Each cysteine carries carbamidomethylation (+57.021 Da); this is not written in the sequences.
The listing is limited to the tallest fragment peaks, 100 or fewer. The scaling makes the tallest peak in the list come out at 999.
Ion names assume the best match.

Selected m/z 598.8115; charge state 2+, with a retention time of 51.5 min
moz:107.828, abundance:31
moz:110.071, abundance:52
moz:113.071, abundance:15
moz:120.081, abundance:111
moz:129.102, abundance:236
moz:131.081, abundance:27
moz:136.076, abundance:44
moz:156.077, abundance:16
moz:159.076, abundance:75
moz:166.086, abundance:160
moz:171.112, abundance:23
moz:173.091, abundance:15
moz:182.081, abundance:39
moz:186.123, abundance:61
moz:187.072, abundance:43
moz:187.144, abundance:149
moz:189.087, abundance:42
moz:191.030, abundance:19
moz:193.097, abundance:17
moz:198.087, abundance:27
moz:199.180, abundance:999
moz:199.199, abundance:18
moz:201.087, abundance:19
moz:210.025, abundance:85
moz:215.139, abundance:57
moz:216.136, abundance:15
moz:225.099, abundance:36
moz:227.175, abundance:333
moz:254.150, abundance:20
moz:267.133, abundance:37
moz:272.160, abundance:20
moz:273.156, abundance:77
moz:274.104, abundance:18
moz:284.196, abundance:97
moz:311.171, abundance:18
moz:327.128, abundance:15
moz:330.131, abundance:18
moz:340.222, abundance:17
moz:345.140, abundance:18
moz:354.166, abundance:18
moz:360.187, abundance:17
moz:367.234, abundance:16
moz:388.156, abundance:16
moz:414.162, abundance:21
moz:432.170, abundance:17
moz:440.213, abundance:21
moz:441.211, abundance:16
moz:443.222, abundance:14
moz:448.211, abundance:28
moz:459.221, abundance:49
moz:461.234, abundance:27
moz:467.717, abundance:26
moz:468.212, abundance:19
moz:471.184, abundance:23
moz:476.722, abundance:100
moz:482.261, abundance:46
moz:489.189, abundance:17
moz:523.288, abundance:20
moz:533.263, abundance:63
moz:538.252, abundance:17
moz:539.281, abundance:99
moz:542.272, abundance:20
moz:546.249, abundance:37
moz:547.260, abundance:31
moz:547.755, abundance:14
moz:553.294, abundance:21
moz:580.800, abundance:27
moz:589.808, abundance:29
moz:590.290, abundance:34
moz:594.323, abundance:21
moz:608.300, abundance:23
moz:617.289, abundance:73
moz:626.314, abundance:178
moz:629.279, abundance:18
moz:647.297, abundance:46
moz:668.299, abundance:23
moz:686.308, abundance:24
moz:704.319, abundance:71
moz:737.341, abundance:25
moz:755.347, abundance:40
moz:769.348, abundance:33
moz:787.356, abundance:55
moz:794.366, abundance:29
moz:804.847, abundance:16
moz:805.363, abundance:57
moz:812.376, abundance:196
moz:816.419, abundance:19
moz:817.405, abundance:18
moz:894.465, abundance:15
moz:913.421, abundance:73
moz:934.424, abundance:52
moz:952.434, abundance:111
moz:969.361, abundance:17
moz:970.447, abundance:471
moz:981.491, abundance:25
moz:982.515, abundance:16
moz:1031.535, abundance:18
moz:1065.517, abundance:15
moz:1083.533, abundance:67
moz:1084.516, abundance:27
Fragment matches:
ion	m/z
a2	199.18
y10	970.45
b2	227.18
y8	812.38
y6	626.31
y1	166.09
y10-H2O	952.43
imm. F	120.08
y10-H2O++	476.72
y5	539.28
b3	284.20
int(SGK)	273.16
int(GT)	159.08
y9	913.42
y11	1083.53
y11-H2O++	533.26
int(GK)	186.12
y4	482.26
int(GE)	187.07
int(ST)	189.09
y2	267.13
p-H2O++	589.81
y8-H2O	794.37
y9-H2O++	448.21
int(GT-CO)	131.08
y7-H2O	737.34
int(LG)	171.11
y6-H2O	608.30
b6-H2O	553.29
int(LGT-H2O)	254.15
y11++	542.27
int(LGT)	272.16
int(GES)	274.10
y3	354.17
int(GTGE)	345.14
b11	1031.54
int(SGKS)	360.19
b4-H2O	367.23
y11-H2O	1065.52
int(KS)	216.14
Top candidate: LLGTGESGKSTF
Confidence: almost certain
Lower-ranked matches: none
Modified residues: none; Formula: C52H85N13O19; Monoisotopic mass: 1195.6085 Da; Precursor mass error: -0.0 ppm; Explained intensity: 65%; Cleavages seen: 10 of 11; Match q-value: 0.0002; Observed mass: 1195.608 Da; Residues whose order the peaks leave open: G5-E6

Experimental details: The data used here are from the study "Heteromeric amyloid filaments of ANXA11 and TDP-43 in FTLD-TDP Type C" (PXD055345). This sample is of Homo sapiens origin. The sample: material: prefrontal cortex, sarkosyl-insoluble filament extract; clinical group: FTLD-TDP type C; extract: sarkosyl-insoluble, chymotrypsin digest; fraction: 3. Digestion was done with chymotrypsin. Instrument used: Q Exactive Plus. Fragmentation used: HCD.